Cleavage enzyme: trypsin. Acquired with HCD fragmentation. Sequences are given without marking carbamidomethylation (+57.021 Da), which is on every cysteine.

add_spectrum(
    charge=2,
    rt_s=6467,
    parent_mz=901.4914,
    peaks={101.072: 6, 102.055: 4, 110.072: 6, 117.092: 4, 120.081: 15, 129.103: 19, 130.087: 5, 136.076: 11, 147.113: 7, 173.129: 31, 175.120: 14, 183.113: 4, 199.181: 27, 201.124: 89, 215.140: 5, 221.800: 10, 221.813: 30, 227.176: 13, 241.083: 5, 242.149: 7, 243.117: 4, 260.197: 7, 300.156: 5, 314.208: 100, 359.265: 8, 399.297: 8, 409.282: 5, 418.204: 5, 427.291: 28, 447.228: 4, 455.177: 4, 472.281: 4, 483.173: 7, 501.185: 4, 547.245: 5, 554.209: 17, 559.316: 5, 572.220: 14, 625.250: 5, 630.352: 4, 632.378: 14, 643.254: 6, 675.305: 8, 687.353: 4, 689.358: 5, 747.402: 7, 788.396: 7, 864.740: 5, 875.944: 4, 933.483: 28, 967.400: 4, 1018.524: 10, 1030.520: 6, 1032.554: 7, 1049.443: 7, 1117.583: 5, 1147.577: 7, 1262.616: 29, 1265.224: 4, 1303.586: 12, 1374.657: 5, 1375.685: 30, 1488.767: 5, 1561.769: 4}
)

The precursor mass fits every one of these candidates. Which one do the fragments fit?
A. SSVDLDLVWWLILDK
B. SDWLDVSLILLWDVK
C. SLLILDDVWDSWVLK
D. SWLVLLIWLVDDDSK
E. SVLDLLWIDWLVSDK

The answer is C. The counts of b and y ions that match are 1 for A, 1 for B, 14 for C, 1 for D and 2 for E.

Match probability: 99%
What each peak is: 129.103 y1-H2O | 130.087 y1-NH3 | 147.113 y1 | 173.129 a2 | 183.113 b2-H2O | 199.181 internal LL-CO | 201.124 b2 | 227.176 internal LL | 260.197 y2 | 314.208 b3 | 359.265 y3 | 399.297 a4 | 409.282 b4-H2O | 427.291 b4 | 632.378 y5 | 747.402 y6 | 933.483 y7 | 1032.554 y8 | 1147.577 y9 | 1262.616 y10 | 1375.685 y11 | 1488.767 y12